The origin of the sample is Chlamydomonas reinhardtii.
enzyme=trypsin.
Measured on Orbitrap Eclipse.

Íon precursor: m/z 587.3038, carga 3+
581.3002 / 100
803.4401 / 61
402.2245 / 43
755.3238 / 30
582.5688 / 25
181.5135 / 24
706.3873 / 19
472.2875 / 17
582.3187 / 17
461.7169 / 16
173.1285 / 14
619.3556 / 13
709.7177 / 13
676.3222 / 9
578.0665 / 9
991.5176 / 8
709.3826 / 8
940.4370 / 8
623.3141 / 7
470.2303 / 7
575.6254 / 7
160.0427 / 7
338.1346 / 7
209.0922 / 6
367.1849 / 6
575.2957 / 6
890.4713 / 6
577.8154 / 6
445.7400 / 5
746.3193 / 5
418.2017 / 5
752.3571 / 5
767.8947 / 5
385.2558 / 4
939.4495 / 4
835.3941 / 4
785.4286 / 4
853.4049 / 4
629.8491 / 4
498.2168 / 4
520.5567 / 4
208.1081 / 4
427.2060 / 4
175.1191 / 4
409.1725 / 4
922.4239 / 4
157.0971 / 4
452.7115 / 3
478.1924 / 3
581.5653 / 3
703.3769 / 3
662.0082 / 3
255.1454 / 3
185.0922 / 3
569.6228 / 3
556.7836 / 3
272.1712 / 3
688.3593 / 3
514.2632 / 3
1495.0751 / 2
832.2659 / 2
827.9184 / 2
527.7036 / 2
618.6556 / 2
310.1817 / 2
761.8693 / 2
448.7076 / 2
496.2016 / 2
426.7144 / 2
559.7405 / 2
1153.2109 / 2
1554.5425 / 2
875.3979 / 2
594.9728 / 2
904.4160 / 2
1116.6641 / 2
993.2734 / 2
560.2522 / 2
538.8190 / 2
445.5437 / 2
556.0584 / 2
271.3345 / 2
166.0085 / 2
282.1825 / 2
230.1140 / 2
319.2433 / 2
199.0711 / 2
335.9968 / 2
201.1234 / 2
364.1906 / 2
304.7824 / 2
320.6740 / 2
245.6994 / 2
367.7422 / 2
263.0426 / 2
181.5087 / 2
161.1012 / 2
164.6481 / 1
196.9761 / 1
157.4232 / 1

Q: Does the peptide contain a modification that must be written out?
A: No modifications to list.

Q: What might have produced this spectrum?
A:
#1 QPEASKQTSPSFSLPR - secure

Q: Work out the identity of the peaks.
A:
157.0971: int SP-CO
173.1285: int SL-CO
175.1191: y1+
185.0922: int SP
201.1234: int SL
208.1081: b2-H2O+
209.0922: b2-NH3+
230.1140: int QT
255.1454: y2-NH3+
272.1712: y2+
310.1817: y5++
338.1346: b3-NH3+
385.2558: y3+
402.2245: y7++
409.1725: b4-NH3+
426.7144: b8-H2O++
427.2060: b8-NH3++
445.7400: y8++
470.2303: b9-H2O++
472.2875: y4+
496.2016: b5-NH3+
581.3002: prec-H2O+++
619.3556: y5+
623.3141: b6-H2O+
703.3769: y13++
706.3873: y6+
752.3571: b7-NH3+
767.8947: y14++
785.4286: y7-H2O+
803.4401: y7+
853.4049: b8-NH3+
890.4713: y8+
939.4495: b9-H2O+
940.4370: b9-NH3+
991.5176: y9+

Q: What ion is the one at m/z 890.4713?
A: Peak m/z 890.4713 -> y8+: the last 8 residues (SPSFSLPR), charge 1+.

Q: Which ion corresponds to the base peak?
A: What appears at m/z 581.3002 is prec-H2O+++, namely the whole peptide after loss of water.

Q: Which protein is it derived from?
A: Uncharacterized protein (CHLRE_03g171800v5, A8IEJ6), residues 82 to 97.